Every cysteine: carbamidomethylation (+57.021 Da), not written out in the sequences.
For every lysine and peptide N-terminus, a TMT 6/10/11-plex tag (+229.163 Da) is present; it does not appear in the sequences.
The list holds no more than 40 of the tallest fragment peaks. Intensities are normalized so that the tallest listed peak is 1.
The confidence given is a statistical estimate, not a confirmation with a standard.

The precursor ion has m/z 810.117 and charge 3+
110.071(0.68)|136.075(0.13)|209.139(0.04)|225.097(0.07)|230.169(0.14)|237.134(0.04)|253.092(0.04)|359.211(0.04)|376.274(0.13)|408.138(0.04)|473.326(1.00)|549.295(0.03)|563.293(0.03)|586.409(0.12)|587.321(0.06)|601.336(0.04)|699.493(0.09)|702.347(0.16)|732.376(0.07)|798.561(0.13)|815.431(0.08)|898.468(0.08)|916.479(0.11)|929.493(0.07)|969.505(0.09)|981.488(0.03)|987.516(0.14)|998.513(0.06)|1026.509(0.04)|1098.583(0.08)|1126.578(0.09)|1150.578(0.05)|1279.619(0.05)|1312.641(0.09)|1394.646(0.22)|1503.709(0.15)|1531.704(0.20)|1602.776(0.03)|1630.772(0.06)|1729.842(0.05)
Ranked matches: {"ELDDITAYEDHVVLIPK": 0.99}
Matched intensity: 87% | Bonds covered: 15 of 16 | From protein: Uncharacterized protein (NEMVEDRAFT_v1g238912, A7RKC9) | Position in protein: 2172-2188 | Neutral mass: 2427.329 Da | Order taken from the database: L2-D3
Peaks accounted for:
110.071(0.68) "H immonium"|136.075(0.13) "Y immonium"|209.139(0.04) "internal-HV-CO"|225.097(0.07) "internal-DH-CO"|230.169(0.14) "whole tag"|237.134(0.04) "internal-HV"|253.092(0.04) "internal-DH"|359.211(0.04) "b1"|376.274(0.13) "y1"|408.138(0.04) "internal-YED"|473.326(1.00) "y2"|549.295(0.03) "unassigned"|563.293(0.03) "unassigned"|586.409(0.12) "y3"|587.321(0.06) "b3"|601.336(0.04) "unassigned"|699.493(0.09) "y4"|702.347(0.16) "b4"|732.376(0.07) "unassigned"|798.561(0.13) "y5"|815.431(0.08) "b5"|898.468(0.08) "b6-H2O"|916.479(0.11) "b6"|929.493(0.07) "unassigned"|969.505(0.09) "b7-H2O"|981.488(0.03) "unassigned"|987.516(0.14) "b7"|998.513(0.06) "unassigned"|1026.509(0.04) "unassigned"|1098.583(0.08) "unassigned"|1126.578(0.09) "unassigned"|1150.578(0.05) "b8"|1279.619(0.05) "b9"|1312.641(0.09) "unassigned"|1394.646(0.22) "b10"|1503.709(0.15) "a11"|1531.704(0.20) "b11"|1602.776(0.03) "a12"|1630.772(0.06) "b12"|1729.842(0.05) "b13"

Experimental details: The sample derives from Nematostella vectensis. For digestion, trypsin was used. The instrument was Q Exactive.